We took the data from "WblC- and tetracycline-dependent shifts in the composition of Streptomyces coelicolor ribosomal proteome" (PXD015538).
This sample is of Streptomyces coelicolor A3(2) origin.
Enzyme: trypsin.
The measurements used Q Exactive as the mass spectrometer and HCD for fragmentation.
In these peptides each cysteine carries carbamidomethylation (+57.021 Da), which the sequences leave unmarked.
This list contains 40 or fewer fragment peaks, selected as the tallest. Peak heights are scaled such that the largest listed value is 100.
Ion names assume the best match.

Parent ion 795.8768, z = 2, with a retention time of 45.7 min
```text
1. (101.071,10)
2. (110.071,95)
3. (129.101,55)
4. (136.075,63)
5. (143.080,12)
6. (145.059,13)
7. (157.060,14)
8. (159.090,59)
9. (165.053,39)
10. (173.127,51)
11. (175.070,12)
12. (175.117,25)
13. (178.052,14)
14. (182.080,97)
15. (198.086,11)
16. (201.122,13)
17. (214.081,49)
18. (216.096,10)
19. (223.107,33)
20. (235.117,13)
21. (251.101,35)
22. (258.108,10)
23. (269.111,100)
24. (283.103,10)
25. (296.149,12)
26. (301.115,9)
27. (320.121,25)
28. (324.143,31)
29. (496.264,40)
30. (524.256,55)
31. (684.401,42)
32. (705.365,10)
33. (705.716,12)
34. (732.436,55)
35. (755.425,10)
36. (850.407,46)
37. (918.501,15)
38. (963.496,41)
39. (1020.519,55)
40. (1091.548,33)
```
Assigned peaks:
182.08: y1+ +Y
269.11: y2+ +S
201.12: b2+ +TV
524.26: b4+ +WH
850.41: b8+
963.50: b9+ +L
1020.52: b10+ +G
1091.55: b11+ +A
251.10: y2-H2O+
173.13: a2+
496.26: a4+
145.06: internal-SG
157.06: internal-SS-H2O
175.07: internal-SS
198.09: internal-GAS-H2O
216.10: internal-GAS
235.12: internal-HP
296.15: internal-WH-CO
324.14: internal-WH
110.07: imm. H
136.08: imm. Y
159.09: imm. W
Best candidate: TVWHPTGALGASGSSY
ID confidence: confident, 99%
PTMs: none
Mass error: -5.3 ppm
Intensity explained: 67%
Backbone bonds with an ion: 8 of 15
Order not shown by the fragments: T1-V2, W3-H4, P5-A8, S12-S14